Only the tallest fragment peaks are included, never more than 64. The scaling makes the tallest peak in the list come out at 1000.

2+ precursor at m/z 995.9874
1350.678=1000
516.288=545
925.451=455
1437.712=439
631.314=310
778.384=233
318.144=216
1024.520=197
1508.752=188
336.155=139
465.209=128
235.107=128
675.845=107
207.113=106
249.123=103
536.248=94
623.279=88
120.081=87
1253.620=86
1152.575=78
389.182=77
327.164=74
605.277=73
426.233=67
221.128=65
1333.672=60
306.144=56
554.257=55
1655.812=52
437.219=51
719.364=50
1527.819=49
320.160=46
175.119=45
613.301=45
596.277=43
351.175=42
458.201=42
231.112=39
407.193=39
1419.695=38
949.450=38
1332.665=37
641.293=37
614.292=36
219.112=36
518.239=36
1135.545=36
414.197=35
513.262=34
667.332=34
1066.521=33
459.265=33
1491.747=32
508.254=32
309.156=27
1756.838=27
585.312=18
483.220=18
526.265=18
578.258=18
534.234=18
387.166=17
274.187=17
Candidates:
* SFTFASPTQVFFN[Deamidated]GANVR (confidence 99%)
PTMs: deamidation on N13
Theoretical neutral mass: 1989.9585 Da
Precursor error: +0.9 ppm
Share of listed intensity explained: 91%
Bond coverage: 15 of 17
Neutral mass: 1989.960 Da
Order taken from the database: S1-F2, A15-N16
Peak assignments: 120.081 [imm. F], 175.119 [y_1], 207.113 [a_2], 219.112 [int(FA)], 221.128 [int(FT-CO)], 231.112 [int(FT-H2O)], 235.107 [b_2], 249.123 [int(FT)], 274.187 [y_2], 306.144 [int(FAS)], 309.156 [int(PTQ-H2O)], 318.144 [b_3-H2O], 320.160 [int(TFA)], 327.164 [int(PTQ)], 336.155 [b_3], 407.193 [int(TFAS)], 414.197 [int(SPTQ)], 426.233 [int(PTQV)], 459.265 [y_4], 465.209 [b_4-H2O], 483.220 [b_4], 516.288 [y_5], 526.265 [a_5], 536.248 [b_5-H2O], 554.257 [b_5], 613.301 [a_6], 614.292 [y_6-NH3], 623.279 [b_6-H2O], 631.314 [y_6], 641.293 [b_6], 667.332 [y_12-NH3++], 675.845 [y_12++], 719.364 [y_13++], 778.384 [y_7], 925.451 [y_8], 949.450 [b_9-H2O], 1024.520 [y_9], 1066.521 [b_10], 1135.545 [y_10-NH3], 1152.575 [y_10], 1253.620 [y_11], 1332.665 [y_12-H2O], 1333.672 [y_12-H2O iso1], 1350.678 [y_12], 1419.695 [y_13-H2O], 1437.712 [y_13], 1508.752 [y_14], 1655.812 [y_15]

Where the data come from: The biological source of the sample is Homo sapiens. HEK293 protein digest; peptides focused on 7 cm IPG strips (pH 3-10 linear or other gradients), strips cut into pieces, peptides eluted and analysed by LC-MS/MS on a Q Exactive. Sample conditions: run type: fraction series; strain: HEK293; material: cells; fraction: 08. Ions fragmented via HCD.